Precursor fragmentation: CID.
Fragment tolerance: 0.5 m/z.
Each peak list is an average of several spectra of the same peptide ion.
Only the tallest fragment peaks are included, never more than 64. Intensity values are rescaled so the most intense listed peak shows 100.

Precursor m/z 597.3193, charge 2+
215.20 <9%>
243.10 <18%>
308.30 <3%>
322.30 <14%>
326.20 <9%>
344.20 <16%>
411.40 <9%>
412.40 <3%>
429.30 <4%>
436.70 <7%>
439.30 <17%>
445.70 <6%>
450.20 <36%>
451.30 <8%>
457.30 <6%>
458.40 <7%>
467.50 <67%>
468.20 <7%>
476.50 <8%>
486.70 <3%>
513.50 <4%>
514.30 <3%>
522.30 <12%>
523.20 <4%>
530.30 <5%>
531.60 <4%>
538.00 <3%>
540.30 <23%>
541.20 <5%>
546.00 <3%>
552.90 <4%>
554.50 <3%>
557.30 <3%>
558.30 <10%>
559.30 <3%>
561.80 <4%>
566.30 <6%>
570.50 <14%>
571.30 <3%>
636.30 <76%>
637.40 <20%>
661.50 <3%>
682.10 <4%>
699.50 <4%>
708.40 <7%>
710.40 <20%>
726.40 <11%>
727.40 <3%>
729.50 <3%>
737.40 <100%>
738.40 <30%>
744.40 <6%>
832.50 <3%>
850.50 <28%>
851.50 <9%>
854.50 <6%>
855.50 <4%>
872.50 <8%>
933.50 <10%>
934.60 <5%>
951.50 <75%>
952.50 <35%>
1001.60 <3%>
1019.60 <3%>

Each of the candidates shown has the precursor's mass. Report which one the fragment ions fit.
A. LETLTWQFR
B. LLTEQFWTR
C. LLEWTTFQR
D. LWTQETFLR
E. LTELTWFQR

Answer: A
Count of matched b and y ions: 15 for A, 4 for B, 5 for C, 2 for D and 11 for E.

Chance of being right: 0.99
Labelled peaks: [(322.30, "y2"), (450.20, "y3"), (636.30, "y4"), (737.40, "y5"), (850.50, "y6"), (951.50, "y7"), (243.10, "b2"), (344.20, "b3"), (457.30, "b4"), (558.30, "b5"), (744.40, "b6"), (872.50, "b7"), (1019.60, "b8"), (832.50, "y6-H2O"), (933.50, "y7-H2O"), (467.50, "y7-H2O++"), (326.20, "b3-H2O"), (439.30, "b4-H2O"), (540.30, "b5-H2O"), (726.40, "b6-H2O"), (854.50, "b7-H2O"), (1001.60, "b8-H2O"), (215.20, "a2"), (429.30, "a4"), (530.30, "a5"), (451.30, "y3 13C"), (541.20, "b5-H2O 13C"), (559.30, "b5 13C"), (637.40, "y4 13C"), (727.40, "b6-H2O 13C"), (738.40, "y5 13C"), (851.50, "y6 13C"), (934.60, "y7-H2O 13C"), (952.50, "y7 13C")]